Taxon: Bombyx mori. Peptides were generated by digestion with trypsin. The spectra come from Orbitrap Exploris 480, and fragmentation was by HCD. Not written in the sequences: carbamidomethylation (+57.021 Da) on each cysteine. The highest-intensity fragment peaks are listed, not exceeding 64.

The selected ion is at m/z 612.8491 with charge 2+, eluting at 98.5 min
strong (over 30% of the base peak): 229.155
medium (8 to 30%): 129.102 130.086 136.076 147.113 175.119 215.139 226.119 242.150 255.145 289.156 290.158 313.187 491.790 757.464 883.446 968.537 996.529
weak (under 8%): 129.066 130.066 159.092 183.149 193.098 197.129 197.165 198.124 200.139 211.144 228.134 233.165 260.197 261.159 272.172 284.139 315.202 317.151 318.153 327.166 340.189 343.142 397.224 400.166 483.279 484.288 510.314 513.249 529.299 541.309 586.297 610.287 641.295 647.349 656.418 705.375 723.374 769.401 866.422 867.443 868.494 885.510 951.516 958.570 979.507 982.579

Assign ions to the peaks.
y1 = 147.113; y2 = 260.197; y5 = 656.418; y6 = 757.464; y7 = 885.510; y8 = 982.579; y8^2 = 491.790; b3 = 340.189; y1-18 = 129.102; y1-17 = 130.086; y7-17 = 868.494; y8-17^2 = 483.279; a2 = 215.139; int(PQT) = 327.166; int(PWL) = 397.224; int(QTPW) = 513.249; W immonium = 159.092

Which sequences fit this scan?
ELPQTPWLIK
P(correct): 90%

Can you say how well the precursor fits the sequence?
Calculation gives m/z 612.8530, hence an error of -6.3 ppm.

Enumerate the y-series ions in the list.
y1, y2, y5, y6, y7 and y8.

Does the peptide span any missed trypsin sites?
Missed sites: 0.